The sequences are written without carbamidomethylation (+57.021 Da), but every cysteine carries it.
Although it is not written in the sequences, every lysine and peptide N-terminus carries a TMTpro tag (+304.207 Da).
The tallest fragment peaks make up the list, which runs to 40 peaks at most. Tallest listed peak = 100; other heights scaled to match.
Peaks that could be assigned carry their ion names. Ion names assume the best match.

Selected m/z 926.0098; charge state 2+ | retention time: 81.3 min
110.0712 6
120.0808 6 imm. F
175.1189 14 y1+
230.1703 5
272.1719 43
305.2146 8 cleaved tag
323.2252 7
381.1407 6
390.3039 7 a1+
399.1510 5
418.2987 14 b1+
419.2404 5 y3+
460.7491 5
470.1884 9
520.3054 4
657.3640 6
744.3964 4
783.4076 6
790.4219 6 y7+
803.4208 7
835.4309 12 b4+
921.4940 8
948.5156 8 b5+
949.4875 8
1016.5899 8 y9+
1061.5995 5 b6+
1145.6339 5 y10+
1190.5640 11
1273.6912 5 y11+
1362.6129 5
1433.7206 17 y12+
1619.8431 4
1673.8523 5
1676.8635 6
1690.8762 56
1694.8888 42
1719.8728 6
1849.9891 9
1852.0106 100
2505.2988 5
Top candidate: ICQEIITAAQPFR
Estimated probability: 0.98
PTMs: only the fixed ones | Calculated monoisotopic mass: 1850.0045 Da | Error: +0.3 ppm | From protein: Threonine--tRNA ligase, mitochondrial (Tars2, Q68FW7) | Residues: 189-201 | Order not fixed by the main ion series: T7-Q10, P11-F12

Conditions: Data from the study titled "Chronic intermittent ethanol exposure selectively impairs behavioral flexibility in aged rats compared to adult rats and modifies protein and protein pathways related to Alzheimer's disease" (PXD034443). The sample originates from Rattus norvegicus. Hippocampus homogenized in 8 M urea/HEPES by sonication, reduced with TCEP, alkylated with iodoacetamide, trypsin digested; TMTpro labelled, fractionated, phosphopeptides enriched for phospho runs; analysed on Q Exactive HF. Conditions of this sample: material: hippocampus; time: aged (70 weeks old at start); tmt mix: ethanol gavage and water gavage rats; fraction: 8. The proteins had been digested by trypsin. Instrument used: Q Exactive HF.